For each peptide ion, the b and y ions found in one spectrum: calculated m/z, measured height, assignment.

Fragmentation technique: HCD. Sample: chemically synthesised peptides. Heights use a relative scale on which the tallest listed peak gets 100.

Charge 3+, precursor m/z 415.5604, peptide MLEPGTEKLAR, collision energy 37
175.119 100 y(1)
245.132 9 b(2)
246.156 17 y(2)
359.240 22 y(3)
387.727 12 y(7)²⁺
436.253 28 y(8)²⁺
487.335 32 y(4)
616.378 19 y(5)
717.425 14 y(6)
774.447 45 y(7)
871.500 21 y(8)

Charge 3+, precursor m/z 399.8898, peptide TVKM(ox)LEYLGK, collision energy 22
147.113 3 y(1)
159.113 1 y(3)²⁺
201.123 15 b(2)
204.134 14 y(2)
238.631 2 b(4)²⁺
240.644 4 y(4)²⁺
295.173 2 b(5)²⁺
305.166 1 y(5)²⁺
317.218 13 y(3)
329.218 2 b(3)
359.694 8 b(6)²⁺
361.708 1 y(6)²⁺
435.225 1 y(7)²⁺
441.225 1 b(7)²⁺
476.254 4 b(4)
480.282 40 y(4)
497.768 1 b(8)²⁺
499.273 100 y(8)²⁺
548.807 23 y(9)²⁺
589.338 6 b(5)
609.324 7 y(5)
718.380 4 b(6)
722.408 2 y(6)
869.444 4 y(7)
881.444 1 b(7)

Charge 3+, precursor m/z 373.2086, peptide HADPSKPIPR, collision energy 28
175.119 4 y(1)
209.103 16 b(2)
241.658 32 y(4)²⁺
272.172 26 y(2)
305.705 3 y(5)²⁺
324.130 49 b(3)
385.256 5 y(3)
397.748 33 y(7)²⁺
421.183 3 b(4)
482.309 100 y(4)
490.780 3 y(9)²⁺
508.215 18 b(5)
610.404 3 y(5)
636.310 5 b(6)
697.436 5 y(6)

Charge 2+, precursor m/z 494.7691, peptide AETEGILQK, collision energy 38
147.113 55 y(1)
201.087 100 b(2)
275.171 55 y(2)
302.135 11 b(3)
388.255 87 y(3)
488.199 2 b(5)
501.340 9 y(4)
558.361 66 y(5)
601.283 2 b(6)
687.404 21 y(6)
788.451 33 y(7)

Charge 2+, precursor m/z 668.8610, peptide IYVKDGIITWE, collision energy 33
148.060 28 y(1)
277.155 74 b(2)
334.140 100 y(2)
376.223 14 b(3)
395.229 1 b(7)²⁺
435.187 20 y(3)
451.771 2 b(8)²⁺
502.295 4 b(9)²⁺
504.318 4 b(4)
548.271 4 y(4)
595.334 1 b(10)²⁺
619.345 16 b(5)
661.356 2 y(5)
676.366 18 b(6)
789.451 43 b(7)
902.535 21 b(8)
961.499 13 y(8)
1003.582 33 b(9)
1060.567 20 y(9)
1189.662 1 b(10)
1223.631 7 y(10)

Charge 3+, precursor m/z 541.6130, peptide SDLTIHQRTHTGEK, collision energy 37
147.113 32 y(1)
203.066 38 b(2)
316.150 14 b(3)
333.177 22 y(3)
417.198 6 b(4)
434.225 26 y(4)
478.749 8 y(8)²⁺
547.279 100 y(9)²⁺
571.283 7 y(5)
603.821 26 y(10)²⁺
645.831 13 b(11)²⁺
654.344 58 y(11)²⁺
710.886 26 y(12)²⁺
768.400 14 y(13)²⁺
828.432 9 y(7)
956.491 28 y(8)
1093.550 16 y(9)

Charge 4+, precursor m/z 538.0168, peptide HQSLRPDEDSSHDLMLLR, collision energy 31
175.119 26 y(1)
266.125 16 b(2)
288.203 9 y(2)
311.675 4 b(5)²⁺
360.201 4 b(6)²⁺
401.287 14 y(3)
417.714 9 b(7)²⁺
449.252 19 y(7)²⁺
463.876 8 b(12)³⁺
492.768 5 y(8)²⁺
502.219 100 b(13)³⁺
532.328 42 y(4)
536.284 8 y(9)²⁺
539.749 12 b(9)²⁺
539.913 19 b(14)³⁺
583.265 9 b(10)²⁺
626.781 28 b(11)²⁺
628.648 26 y(16)³⁺
645.412 31 y(5)
658.319 7 y(11)²⁺
671.334 42 y(17)³⁺
752.824 10 b(13)²⁺
760.439 47 y(6)
764.359 7 y(13)²⁺

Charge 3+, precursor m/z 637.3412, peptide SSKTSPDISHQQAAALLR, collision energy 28
175.071 3 b(2)
175.119 8 y(1)
288.203 3 y(2)
303.166 11 b(3)
401.287 3 y(3)
404.214 12 b(4)
435.761 1 y(8)²⁺
452.225 1 b(9)²⁺
472.324 5 y(4)
491.246 10 b(5)
504.291 18 y(9)²⁺
520.754 7 b(10)²⁺
543.361 9 y(5)
547.807 9 y(10)²⁺
584.783 10 b(11)²⁺
604.349 22 y(11)²⁺
614.398 14 y(6)
648.813 7 b(12)²⁺
661.862 5 y(12)²⁺
684.331 3 b(13)²⁺
703.326 6 b(7)
710.389 78 y(13)²⁺
719.850 2 b(14)²⁺
742.457 22 y(7)
753.905 72 y(14)²⁺
755.368 4 b(15)²⁺
804.429 100 y(15)²⁺
811.910 2 b(16)²⁺
816.410 3 b(8)
868.476 11 y(16)²⁺
870.516 19 y(8)
903.442 4 b(9)
1007.574 5 y(9)
1040.501 4 b(10)
1094.607 8 y(10)

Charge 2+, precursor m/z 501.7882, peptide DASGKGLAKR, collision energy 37
175.119 100 y(1)
187.071 28 b(2)
303.214 9 y(2)
365.240 14 y(7)²⁺
374.251 11 y(3)
408.756 35 y(8)²⁺
444.275 23 y(9)²⁺
487.335 10 y(4)
544.357 93 y(5)
672.452 16 y(6)
729.473 28 y(7)
816.505 29 y(8)

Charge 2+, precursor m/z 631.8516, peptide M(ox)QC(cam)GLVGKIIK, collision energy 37
147.113 100 y(1)
260.197 60 y(2)
276.101 58 b(2)
373.281 19 y(3)
414.289 6 y(8)²⁺
436.132 20 b(3)
493.153 12 b(4)
501.376 8 y(4)
558.397 61 y(5)
606.237 19 b(5)
657.466 39 y(6)
705.306 13 b(6)
762.327 5 b(7)
770.550 9 y(7)
827.571 43 y(8)
987.602 50 y(9)
1003.506 9 b(9)

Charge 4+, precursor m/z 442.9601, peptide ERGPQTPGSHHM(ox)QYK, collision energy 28
147.113 5 y(1)
284.646 7 b(5)²⁺
286.151 4 b(2)
310.176 5 y(2)
335.169 7 b(6)²⁺
343.172 9 b(3)
361.668 4 y(5)²⁺
367.503 26 y(9)³⁺
430.198 10 y(6)²⁺
438.235 4 y(3)
440.225 2 b(4)
473.714 3 y(7)²⁺
476.223 2 y(12)³⁺
502.224 18 y(8)²⁺
550.751 100 y(9)²⁺
568.284 23 b(5)
585.270 5 y(4)
601.275 11 y(10)²⁺
669.331 6 b(6)
722.329 5 y(5)
1003.441 2 y(8)

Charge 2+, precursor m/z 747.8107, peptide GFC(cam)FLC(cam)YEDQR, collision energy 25
175.119 6 y(1)
205.097 10 b(2)
303.178 30 y(2)
365.128 56 b(3)
418.204 16 y(3)
435.674 1 y(6)²⁺
492.216 1 y(7)²⁺
512.196 13 b(4)
547.247 22 y(4)
565.750 2 y(8)²⁺
625.280 15 b(5)
645.766 41 y(9)²⁺
710.310 40 y(5)
719.300 1 y(10)²⁺
785.311 6 b(6)
870.341 100 y(6)
948.374 3 b(7)
983.425 63 y(7)
1077.417 1 b(8)
1130.494 49 y(8)
1192.444 1 b(9)
1290.524 12 y(9)
1320.502 1 b(10)

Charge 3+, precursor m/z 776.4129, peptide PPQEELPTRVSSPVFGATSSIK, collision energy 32
147.113 100 y(1)
195.113 21 b(2)
260.197 55 y(2)
323.171 21 b(3)
347.229 36 y(3)
434.261 31 y(4)
452.214 27 b(4)
503.782 16 y(10)²⁺
524.775 13 b(9)²⁺
535.309 20 y(5)
574.309 7 b(10)²⁺
581.257 32 b(5)
606.346 11 y(6)
617.825 12 b(11)²⁺
661.341 19 b(12)²⁺
663.367 31 y(7)
694.341 41 b(6)
709.867 9 b(13)²⁺
759.402 81 b(14)²⁺
810.436 44 y(8)
817.449 70 y(16)²⁺
832.936 35 b(15)²⁺
861.446 53 b(16)²⁺
873.991 46 y(17)²⁺
892.441 8 b(8)
896.965 51 b(17)²⁺
938.512 41 y(18)²⁺
947.489 22 b(18)²⁺
1003.034 71 y(19)²⁺
1006.557 36 y(10)
1034.521 16 b(20)²⁺
1067.063 51 y(20)²⁺
1115.589 63 y(21)²⁺
1234.643 10 b(11)